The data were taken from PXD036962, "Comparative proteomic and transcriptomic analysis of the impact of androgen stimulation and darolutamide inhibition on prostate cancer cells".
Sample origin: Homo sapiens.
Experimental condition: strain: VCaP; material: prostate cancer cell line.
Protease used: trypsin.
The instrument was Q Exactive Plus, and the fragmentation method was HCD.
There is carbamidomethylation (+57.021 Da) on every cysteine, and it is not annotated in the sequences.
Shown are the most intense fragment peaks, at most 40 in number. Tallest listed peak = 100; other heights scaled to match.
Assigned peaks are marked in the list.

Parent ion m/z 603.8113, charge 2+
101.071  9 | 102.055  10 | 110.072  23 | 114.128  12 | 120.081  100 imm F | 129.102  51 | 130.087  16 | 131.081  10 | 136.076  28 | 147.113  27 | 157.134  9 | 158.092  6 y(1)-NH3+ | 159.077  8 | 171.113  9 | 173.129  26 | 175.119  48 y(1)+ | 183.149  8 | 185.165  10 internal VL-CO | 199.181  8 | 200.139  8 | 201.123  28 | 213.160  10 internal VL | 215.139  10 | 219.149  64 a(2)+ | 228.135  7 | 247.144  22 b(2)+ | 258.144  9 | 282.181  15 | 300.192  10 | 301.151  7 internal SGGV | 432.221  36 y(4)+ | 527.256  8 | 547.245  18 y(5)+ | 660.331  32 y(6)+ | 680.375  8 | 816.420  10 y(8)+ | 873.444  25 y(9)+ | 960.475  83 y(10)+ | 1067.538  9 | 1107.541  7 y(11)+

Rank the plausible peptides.
VFSGGVLDAADR, probability 99%

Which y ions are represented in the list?
y1, y4, y5, y6, y8, y9, y10 and y11.

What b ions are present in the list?
b2.

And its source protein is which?
Acyl-coenzyme A diphosphatase NUDT19 (NUDT19, A8MXV4), residues 61 to 72.

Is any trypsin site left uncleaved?
No missed sites.